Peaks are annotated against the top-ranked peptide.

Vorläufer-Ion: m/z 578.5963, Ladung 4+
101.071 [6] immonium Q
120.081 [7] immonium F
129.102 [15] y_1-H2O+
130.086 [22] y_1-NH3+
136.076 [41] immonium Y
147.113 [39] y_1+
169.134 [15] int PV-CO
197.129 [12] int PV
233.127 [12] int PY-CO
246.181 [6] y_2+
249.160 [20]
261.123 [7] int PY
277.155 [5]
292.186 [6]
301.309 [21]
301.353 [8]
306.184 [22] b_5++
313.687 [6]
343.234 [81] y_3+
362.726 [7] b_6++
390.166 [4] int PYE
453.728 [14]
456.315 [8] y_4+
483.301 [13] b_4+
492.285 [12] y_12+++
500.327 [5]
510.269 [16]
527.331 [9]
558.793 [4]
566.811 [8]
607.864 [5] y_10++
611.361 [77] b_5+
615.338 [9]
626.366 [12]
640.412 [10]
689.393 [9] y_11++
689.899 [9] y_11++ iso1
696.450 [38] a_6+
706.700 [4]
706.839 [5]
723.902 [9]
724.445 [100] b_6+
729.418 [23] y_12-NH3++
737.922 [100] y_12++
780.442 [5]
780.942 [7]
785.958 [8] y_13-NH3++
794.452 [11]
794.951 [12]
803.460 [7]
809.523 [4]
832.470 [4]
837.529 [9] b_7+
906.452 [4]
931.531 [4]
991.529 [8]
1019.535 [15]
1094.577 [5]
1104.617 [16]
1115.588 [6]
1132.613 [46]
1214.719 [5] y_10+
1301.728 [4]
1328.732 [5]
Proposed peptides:
  NRVLQIIPYEFNRVIIPVK | firm, 99%
Chemical formula: C109H179N29O26
Calculated monoisotopic mass: 2310.3576 Da
Error: -0.7 ppm
Matched intensity: 68%
Bonds covered: 10 of 18
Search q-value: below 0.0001
Protein match: Receptor-type tyrosine-protein phosphatase alpha (Ptpra, P18052)
Protein positions: 589-607
Observed mass: 2310.356 Da
Residues whose order the peaks leave open: N1-L4, E10-I15

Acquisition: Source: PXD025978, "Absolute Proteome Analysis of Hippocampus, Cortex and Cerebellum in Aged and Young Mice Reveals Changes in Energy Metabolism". Derived from Mus musculus. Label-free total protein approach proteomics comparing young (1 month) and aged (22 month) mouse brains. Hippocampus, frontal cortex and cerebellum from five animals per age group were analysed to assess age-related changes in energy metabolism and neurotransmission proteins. Sample conditions: strain: C57BL/10J; extract: SDS lysate, MED FASP LysC and trypsin digest. The enzyme used for digestion was trypsin. Spectra from Q Exactive HF, fragmentation method HCD.